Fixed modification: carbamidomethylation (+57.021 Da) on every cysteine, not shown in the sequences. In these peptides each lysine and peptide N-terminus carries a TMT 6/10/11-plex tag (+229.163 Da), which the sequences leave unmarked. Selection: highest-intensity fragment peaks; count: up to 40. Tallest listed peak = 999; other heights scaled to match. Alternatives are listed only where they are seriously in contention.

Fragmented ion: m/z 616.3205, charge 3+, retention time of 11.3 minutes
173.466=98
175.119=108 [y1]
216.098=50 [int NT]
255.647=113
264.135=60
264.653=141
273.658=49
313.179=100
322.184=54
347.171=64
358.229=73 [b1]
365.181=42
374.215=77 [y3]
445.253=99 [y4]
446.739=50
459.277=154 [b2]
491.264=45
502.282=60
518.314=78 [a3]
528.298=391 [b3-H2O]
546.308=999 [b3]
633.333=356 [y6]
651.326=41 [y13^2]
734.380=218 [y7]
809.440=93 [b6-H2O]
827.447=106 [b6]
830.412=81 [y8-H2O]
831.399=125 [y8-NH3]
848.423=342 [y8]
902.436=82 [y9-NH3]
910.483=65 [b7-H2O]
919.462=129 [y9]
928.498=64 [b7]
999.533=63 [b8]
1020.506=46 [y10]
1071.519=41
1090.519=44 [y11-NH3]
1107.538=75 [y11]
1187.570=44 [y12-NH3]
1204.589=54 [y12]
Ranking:
#1 QTSPPSTANTSTAAQR, 75%
#2 QTSPPSTANTTSAAQR, 25%
Two adjacent residues could be the other way round.
Neutral mass: 1845.940 Da

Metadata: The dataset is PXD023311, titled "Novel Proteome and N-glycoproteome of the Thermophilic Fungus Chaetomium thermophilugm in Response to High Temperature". The sample was taken from Thermochaetoides thermophila. Conditions of this sample: strain: CGMCC 3.17990; material: mycelium; medium: CCM medium; time: 3 days growth; temperature: 30, 50 and 55 °C mixed in one TMT set; fraction: 3. The protease used was trypsin. The peptide ions were fragmented by HCD; the mass spectrometer was Q Exactive Plus.